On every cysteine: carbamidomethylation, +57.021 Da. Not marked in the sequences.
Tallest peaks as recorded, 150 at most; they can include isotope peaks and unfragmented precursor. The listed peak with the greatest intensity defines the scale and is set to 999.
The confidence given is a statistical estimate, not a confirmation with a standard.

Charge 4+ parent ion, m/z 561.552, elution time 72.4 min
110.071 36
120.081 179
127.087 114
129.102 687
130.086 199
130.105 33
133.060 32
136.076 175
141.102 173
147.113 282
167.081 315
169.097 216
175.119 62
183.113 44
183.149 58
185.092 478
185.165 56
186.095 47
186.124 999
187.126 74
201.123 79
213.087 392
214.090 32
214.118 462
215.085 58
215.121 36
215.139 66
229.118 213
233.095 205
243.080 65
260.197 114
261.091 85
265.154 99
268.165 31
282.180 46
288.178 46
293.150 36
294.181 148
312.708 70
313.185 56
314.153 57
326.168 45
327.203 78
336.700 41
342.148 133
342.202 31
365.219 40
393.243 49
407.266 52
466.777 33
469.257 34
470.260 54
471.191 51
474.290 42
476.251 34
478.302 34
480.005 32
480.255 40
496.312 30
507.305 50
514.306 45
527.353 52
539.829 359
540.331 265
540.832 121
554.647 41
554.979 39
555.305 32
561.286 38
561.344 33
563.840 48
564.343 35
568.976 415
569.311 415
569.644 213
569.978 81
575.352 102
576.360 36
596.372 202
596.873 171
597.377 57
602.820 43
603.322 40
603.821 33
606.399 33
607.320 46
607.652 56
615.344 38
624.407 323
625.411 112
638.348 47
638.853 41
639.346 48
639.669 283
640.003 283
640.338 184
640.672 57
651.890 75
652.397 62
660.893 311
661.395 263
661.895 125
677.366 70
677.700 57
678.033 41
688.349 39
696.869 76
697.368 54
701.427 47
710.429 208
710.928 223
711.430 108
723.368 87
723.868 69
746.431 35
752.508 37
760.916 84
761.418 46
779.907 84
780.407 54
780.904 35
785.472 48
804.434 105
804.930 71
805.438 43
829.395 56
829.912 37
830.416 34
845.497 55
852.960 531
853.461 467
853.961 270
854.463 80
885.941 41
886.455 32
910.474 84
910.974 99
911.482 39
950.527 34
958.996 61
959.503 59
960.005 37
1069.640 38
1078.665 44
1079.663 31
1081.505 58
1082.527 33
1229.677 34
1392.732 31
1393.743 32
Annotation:
129.102 → y1-H2O
130.086 → y1-NH3
130.105 → y1-H2O M+1
136.076 → Y immonium
147.113 → y1
186.124 → a2
187.126 → a2 M+1
214.118 → b2
215.121 → b2 M+1
260.197 → y2
268.165 → int PGI
312.708 → y6^2
313.185 → int PSK
326.168 → int IPD
327.203 → b3
365.219 → int PPGI
476.251 → int PSKY
478.302 → int PPGIL
480.005 → y17^4
480.255 → y17^4 M+1
527.353 → y5
568.976 → y15^3
569.311 → y15^3 M+1
569.644 → y15^3 M+2
569.978 → y15^3 M+3
607.320 → y16^3
607.652 → y16^3 M+1
615.344 → y11^2
624.407 → y6
625.411 → y6 M+1
639.669 → y17^3
640.003 → y17^3 M+1
640.338 → y17^3 M+2
640.672 → y17^3 M+3
677.366 → y18^3
677.700 → y18^3 M+1
678.033 → y18^3 M+2
696.869 → y12^2
697.368 → y12^2 M+1
723.368 → b7
752.508 → y7
760.916 → y13^2
761.418 → y13^2 M+1
804.434 → y14^2
804.930 → y14^2 M+1
805.438 → y14^2 M+2
852.960 → y15^2
853.461 → y15^2 M+1
853.961 → y15^2 M+2
854.463 → y15^2 M+3
910.474 → y16^2
910.974 → y16^2 M+1
911.482 → y16^2 M+2
958.996 → y17^2
959.503 → y17^2 M+1
960.005 → y17^2 M+2
1069.640 → y10
1229.677 → y11
1392.732 → y12
1393.743 → y12 M+1
Peptide call: NVIPDPSKYCGPYKPPGILK [99%]
PTMs: only the fixed ones
Calculated mass: 2242.1820 Da
Explained intensity: 52%
Bond coverage: 14 of 19

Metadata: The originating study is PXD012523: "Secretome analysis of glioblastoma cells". Sampled organism(s): Homo sapiens. The study asks which proteins glioblastoma cells secrete under hypoxia in a PERK-dependent way. Conditioned serum-free media from LN308 cells were collected after 72 h under hypoxia or normoxia, with or without the PERK inhibitor GSK2606414, and analysed by label-free shotgun proteomics. Peptides were generated by digestion with trypsin. Peptides were fragmented with HCD and the spectra were recorded on Q Exactive.